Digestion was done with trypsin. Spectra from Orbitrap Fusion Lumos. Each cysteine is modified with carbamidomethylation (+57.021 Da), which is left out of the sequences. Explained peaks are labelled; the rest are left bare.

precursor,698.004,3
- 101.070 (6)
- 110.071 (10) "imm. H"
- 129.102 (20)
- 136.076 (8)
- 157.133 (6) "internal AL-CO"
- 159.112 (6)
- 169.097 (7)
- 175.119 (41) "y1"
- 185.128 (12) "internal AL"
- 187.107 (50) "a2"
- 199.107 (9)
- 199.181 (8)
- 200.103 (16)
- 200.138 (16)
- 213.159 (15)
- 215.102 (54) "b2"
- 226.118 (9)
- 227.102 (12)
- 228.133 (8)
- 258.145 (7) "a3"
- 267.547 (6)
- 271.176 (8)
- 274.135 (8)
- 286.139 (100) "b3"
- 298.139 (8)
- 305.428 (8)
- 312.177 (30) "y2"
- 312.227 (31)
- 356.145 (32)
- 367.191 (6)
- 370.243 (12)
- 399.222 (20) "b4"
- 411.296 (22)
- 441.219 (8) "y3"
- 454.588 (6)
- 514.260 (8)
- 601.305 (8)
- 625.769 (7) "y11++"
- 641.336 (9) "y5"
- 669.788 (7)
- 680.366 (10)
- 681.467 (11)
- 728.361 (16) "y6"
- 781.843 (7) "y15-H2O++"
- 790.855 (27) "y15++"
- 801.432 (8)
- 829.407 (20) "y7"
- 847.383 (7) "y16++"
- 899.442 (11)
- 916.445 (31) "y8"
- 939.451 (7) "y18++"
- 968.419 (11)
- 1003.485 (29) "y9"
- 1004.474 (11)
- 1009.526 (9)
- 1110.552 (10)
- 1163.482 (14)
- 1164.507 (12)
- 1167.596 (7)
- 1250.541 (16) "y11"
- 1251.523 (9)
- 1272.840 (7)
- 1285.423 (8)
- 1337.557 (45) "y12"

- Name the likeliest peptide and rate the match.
    DVALLGSVSSCSSTSSLEHR | 99%

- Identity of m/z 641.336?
  m/z 641.336 is labelled y5, which refers to the last 5 residues (SLEHR), charge 1+.

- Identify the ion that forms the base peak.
  Ion b3 is the peak at m/z 286.139: the first 3 residues (DVA), charge 1+.

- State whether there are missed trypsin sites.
  None were missed.